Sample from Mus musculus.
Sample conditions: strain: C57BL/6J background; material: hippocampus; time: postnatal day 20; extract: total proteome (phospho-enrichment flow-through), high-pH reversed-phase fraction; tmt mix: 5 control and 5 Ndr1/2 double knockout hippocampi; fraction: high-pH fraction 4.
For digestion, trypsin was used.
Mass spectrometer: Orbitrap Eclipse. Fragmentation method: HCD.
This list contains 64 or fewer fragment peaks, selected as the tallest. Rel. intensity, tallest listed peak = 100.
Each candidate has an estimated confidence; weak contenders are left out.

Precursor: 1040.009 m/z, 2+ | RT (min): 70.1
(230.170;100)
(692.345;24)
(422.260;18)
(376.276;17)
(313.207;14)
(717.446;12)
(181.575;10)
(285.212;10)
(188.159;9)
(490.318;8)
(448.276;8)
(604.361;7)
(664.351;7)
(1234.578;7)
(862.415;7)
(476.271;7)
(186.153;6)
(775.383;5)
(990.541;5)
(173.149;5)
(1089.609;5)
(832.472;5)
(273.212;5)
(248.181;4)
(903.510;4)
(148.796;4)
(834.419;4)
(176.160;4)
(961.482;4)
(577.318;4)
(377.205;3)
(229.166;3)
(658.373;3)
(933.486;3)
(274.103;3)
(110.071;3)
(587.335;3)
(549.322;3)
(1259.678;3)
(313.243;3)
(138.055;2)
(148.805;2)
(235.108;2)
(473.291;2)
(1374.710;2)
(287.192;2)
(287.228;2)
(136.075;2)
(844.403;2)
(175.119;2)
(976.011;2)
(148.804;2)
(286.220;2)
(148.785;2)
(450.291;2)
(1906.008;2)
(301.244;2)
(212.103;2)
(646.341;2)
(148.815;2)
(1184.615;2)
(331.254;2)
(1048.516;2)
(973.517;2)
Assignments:
136.08  immonium Y
230.17  cleaved tag
376.28  y1
377.21  b1
473.29  y2-NH3
476.27  b2-CH4SO
490.32  y2
577.32  b3-CH4SO
587.34  y3-NH3
604.36  y3
692.35  b4-CH4SO
717.45  y4
832.47  y5
903.51  y6
973.52  y7-NH3
990.54  y7
1089.61  y8
1259.68  y10-CH4SO
1374.71  y11-CH4SO
ID: (tmt)-M(ox)YTDM(ox)SVSADLNNK(tmt), probability 0.99
Bond coverage: 9 of 13; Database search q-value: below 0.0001; Species: Mus musculus; Order not fixed by the main ion series: Y2-S6